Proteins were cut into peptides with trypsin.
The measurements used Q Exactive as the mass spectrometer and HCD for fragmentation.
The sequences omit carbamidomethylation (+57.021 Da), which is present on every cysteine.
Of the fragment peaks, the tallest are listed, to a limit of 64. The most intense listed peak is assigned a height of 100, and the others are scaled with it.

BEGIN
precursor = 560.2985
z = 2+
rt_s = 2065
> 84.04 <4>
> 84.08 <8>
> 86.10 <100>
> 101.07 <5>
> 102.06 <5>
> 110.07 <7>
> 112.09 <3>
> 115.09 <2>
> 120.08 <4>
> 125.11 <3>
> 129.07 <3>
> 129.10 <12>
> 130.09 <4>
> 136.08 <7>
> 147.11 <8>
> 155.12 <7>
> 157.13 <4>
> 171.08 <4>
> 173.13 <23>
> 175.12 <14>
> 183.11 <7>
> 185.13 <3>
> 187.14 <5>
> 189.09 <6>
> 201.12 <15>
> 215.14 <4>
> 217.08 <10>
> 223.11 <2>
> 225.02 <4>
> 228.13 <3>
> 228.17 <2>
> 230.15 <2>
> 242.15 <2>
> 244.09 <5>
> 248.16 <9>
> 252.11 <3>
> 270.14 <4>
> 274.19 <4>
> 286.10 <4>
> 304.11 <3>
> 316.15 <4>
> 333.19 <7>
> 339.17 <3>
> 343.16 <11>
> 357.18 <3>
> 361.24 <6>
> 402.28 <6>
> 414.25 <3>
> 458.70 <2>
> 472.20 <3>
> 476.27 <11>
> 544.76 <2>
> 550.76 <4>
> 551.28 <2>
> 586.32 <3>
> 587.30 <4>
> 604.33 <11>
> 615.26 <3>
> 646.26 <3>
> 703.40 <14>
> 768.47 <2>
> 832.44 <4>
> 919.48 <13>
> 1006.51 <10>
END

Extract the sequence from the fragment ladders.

A neutral mass of 1118.582 Da follows from the precursor at m/z 560.2985 with charge 2+.

y ladder, read from the C-terminal end, beginning with water plus a proton (19.018):
y1 147.11: +128.09 = K
y2 248.16: +101.05 = T
y3 361.24: +113.08 = L/I
y4 476.27: +115.03 = D
y5 604.33: +128.06 = Q
y6 703.40: +99.07 = V
y7 832.44: +129.04 = E
y8 919.48: +87.04 = S
y9 1006.51: +87.03 = S
Gap between the last y ion and the whole peptide (MH+): 113.08 = L/I

Peptide: LSSEVQDITK | calculated mass: 1118.582 Da. The mass differences alone cannot distinguish L from I.

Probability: 0.99
Annotated peaks:
* 86.10 = imm(L/I)
* 173.13 = a2
* 201.12 = b2
* 703.40 = y6
* 919.48 = y8
* 129.10 = y1-H2O
* 476.27 = y4
* 343.16 = int VQD
* 604.33 = y5
* 1006.51 = y9
* 217.08 = int SE
* 248.16 = y2
* 147.11 = y1
* 84.08 = imm(K-NH3)
* 183.11 = b2-H2O
* 361.24 = y3
* 189.09 = int SE-CO
* 102.06 = imm(E)
* 244.09 = int QD
* 101.07 = imm(Q)
* 187.14 = int IT-CO
* 130.09 = y1-NH3
* 84.04 = imm(E-H2O)
* 316.15 = int SEV
* 270.14 = b3-H2O
* 215.14 = int IT
* 286.10 = int SSE-H2O
* 587.30 = y5-NH3
* 832.44 = y7
* 304.11 = int SSE
* 586.32 = y5-H2O
* 357.18 = int EVQ
* 228.13 = int VQ
* 339.17 = int EVQ-H2O
* 230.15 = y2-H2O